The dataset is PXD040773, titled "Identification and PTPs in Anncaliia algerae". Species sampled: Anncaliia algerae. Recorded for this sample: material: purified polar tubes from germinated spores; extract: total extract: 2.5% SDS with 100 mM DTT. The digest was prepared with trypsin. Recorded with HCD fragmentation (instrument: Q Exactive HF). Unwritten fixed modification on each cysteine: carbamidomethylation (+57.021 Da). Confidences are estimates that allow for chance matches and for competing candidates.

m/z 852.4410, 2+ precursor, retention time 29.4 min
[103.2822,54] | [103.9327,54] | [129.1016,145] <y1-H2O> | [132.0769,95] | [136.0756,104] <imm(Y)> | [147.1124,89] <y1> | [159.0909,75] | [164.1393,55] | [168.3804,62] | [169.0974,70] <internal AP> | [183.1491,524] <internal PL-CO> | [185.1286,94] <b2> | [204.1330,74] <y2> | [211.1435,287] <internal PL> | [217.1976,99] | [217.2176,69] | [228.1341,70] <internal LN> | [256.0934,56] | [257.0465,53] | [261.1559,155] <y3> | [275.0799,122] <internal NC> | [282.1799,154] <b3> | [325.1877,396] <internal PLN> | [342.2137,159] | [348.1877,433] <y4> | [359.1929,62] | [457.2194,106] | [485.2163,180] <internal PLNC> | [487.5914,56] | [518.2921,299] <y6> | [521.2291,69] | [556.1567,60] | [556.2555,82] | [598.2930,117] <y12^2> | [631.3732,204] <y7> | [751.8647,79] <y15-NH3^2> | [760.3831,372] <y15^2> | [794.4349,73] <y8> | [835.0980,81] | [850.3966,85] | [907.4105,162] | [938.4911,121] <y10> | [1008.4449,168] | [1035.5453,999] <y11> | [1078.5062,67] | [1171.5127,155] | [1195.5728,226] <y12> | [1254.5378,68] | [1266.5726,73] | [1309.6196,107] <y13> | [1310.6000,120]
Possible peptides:
#1 IAPLNCPGSYLGISGGK 99%
Calculated mass: 1702.8712 Da | Precursor mass error: -2.2 ppm | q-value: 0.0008 | Protein: Uncharacterized protein (H312_01102, A0A059F3G4) | Protein positions: 24-40 | Organism: Anncaliia algerae | Observed mass: 1702.867 Da